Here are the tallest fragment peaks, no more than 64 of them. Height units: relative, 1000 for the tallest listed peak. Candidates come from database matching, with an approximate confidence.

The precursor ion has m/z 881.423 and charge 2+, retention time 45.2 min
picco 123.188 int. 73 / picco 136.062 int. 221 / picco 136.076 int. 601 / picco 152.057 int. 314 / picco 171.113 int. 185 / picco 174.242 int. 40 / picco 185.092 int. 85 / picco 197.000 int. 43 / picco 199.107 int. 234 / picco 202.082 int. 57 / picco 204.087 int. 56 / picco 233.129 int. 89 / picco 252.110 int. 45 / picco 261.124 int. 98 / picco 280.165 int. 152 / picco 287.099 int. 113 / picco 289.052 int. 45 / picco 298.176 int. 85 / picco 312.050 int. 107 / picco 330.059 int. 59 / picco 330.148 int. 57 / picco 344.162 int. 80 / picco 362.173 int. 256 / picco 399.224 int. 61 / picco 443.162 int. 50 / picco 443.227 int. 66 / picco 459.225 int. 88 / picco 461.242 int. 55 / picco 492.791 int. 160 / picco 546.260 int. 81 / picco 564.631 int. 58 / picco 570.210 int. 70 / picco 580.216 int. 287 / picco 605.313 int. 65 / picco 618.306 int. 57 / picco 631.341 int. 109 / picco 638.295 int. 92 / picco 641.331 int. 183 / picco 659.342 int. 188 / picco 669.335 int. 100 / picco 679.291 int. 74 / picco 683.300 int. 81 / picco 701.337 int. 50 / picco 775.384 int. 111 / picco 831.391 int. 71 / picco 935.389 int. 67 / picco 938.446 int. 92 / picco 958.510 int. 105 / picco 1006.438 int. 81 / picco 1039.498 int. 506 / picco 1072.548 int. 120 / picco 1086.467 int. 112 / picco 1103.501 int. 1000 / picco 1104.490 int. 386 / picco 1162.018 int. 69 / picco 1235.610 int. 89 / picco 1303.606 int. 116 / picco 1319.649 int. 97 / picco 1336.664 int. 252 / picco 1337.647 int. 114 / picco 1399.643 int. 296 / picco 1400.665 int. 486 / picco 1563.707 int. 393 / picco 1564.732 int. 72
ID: TPYPSLPAQQVHNYM[Oxidation], 0.99
Modified residues: oxidation on M15
Calculated mass: 1760.8192 Da
Share of listed intensity explained: 63%
Bonds covered: 10 of 14
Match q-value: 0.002
Observed mass: 1760.831 Da
Order taken from the database: T1-P2, N13-M15
Annotation: 1103.501 is y9, 136.076 is imm(Y), 1039.498 is y9-CH4SO, 1400.665 is y12, 1563.707 is y13, 580.216 is y4, 362.173 is b3, 1336.664 is y12-CH4SO, 199.107 is b2, 659.342 is b6, 171.113 is a2, 641.331 is b6-H2O, 280.165 is internal PSL-H2O, 1303.606 is y11, 1086.467 is y9-NH3, 261.124 is internal PY, 1319.649 is b12, 938.446 is b9-NH3, 233.129 is internal PY-CO, 459.225 is b4, 298.176 is internal PSL, 185.092 is internal PS, 1006.438 is y8, 546.260 is b5, 344.162 is b3-H2O, 679.291 is y5, 935.389 is y7, 461.242 is internal YPSL, 443.162 is y3, 252.110 is internal HN

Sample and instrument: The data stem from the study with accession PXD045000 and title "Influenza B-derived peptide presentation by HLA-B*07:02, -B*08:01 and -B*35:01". The specimen is from Homo sapiens. Experimental condition: strain: C1R.B*35:01; material: B-lymphoblastoid cells; genotype: transfected with HLA-B*35:01; treatment: uninfected; extract: HLA class I peptides immunopurified with W6/32 antibody; fraction: pool 1. Prep note: protease digestion skipped. Which instrument? Q Exactive.